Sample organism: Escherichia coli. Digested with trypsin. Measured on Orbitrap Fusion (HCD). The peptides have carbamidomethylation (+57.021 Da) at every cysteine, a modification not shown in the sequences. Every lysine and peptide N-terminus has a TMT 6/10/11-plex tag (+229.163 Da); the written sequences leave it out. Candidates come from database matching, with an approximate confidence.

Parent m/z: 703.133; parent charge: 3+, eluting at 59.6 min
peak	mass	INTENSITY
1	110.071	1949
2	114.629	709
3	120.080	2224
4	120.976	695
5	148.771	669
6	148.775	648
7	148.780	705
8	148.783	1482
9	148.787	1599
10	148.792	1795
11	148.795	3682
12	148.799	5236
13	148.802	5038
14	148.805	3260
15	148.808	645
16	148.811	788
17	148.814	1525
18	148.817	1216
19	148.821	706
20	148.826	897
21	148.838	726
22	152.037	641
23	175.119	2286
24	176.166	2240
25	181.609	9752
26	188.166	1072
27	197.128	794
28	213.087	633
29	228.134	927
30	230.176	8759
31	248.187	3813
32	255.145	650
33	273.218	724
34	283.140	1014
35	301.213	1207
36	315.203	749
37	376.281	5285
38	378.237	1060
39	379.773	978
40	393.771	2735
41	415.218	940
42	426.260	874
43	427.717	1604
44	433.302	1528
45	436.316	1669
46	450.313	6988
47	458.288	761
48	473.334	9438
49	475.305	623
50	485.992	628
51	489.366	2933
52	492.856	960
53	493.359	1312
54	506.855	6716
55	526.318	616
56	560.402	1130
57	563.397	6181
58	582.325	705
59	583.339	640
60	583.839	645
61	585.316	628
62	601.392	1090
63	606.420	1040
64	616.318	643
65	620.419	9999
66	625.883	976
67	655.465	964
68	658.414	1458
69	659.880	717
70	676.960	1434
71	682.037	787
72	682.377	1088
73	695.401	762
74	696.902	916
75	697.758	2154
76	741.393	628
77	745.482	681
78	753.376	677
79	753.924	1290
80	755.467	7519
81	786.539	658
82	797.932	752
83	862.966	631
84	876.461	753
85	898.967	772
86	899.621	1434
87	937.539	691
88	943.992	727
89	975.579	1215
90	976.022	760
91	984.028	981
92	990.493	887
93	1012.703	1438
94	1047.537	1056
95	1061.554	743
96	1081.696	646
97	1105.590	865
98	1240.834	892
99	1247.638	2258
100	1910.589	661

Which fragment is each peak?
y1 = 376.281 | y2 = 473.334 | y3 = 601.392 | y4 = 658.414 | y5 = 755.467 | y5 2+ = 378.237 | b3 = 786.539 | b3 2+ = 393.771 | b4 = 899.621 | b4 2+ = 450.313 | b5 = 1012.703 | b5 2+ = 506.855 | b6 2+ = 563.397 | b7 2+ = 620.419 | b8 2+ = 676.960 | y6-NH3 2+ = 426.260 | b10-NH3 2+ = 745.482

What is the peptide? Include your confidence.
#1 KQALILNLPGQPK	0.99

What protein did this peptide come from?
Molybdopterin adenylyltransferase (mog, P0AF04), residues 125 to 137.